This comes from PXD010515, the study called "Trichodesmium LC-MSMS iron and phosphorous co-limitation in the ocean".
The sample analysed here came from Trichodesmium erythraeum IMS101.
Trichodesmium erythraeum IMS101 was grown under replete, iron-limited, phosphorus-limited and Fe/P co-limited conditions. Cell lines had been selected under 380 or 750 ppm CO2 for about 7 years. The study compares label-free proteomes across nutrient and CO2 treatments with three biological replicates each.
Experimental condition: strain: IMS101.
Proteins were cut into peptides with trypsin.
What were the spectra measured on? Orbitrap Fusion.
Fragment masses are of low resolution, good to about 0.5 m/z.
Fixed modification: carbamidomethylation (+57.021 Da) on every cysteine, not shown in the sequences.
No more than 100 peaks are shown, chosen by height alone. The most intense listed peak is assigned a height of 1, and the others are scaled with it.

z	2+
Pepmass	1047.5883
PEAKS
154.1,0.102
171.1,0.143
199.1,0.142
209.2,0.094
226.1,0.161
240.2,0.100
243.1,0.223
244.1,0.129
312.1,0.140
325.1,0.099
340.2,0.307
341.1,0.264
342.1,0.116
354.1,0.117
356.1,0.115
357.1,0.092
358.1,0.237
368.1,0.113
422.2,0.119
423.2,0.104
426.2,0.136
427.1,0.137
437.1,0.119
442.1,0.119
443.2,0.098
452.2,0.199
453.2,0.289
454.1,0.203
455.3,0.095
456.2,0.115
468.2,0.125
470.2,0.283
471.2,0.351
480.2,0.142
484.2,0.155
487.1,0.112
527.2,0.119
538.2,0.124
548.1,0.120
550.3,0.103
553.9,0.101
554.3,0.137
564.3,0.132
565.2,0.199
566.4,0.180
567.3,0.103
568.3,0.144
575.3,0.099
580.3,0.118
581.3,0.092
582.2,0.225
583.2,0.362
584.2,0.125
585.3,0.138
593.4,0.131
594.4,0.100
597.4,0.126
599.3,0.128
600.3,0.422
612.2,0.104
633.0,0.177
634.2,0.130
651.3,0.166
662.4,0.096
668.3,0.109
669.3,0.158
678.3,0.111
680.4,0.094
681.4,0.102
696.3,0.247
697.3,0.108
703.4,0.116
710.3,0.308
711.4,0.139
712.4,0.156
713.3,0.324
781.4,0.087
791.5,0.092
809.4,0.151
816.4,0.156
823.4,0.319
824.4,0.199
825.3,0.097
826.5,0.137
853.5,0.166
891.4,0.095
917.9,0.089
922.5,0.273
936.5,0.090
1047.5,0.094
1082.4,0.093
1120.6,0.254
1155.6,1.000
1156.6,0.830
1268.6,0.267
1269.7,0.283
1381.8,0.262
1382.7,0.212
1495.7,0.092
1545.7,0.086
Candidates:
1) LENQDILLPEIIQELVSK 99%
Chemical formula: C94H160N22O31 | Monoisotopic mass: 2093.1620 Da | Error: +0.0 ppm | Bond coverage: 9 of 17 | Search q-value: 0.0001 | Protein's organism: Trichodesmium erythraeum
Peaks accounted for:
ion	m/z
y5	575.3
y6	703.4
y7	816.4
y10	1155.6
y11	1268.6
y12	1381.8
b2	243.1
b3	357.1
b5	600.3
b6	713.3
b7	826.5
b3-NH3	340.2
b4-NH3	468.2
b5-H2O	582.2
b5-NH3	583.2
b6-NH3	696.3
b7-NH3	809.4
b8-NH3	922.5
b5-NH3 isotope	584.2
b6-NH3 isotope	697.3
y10 isotope	1156.6
y12 isotope	1382.7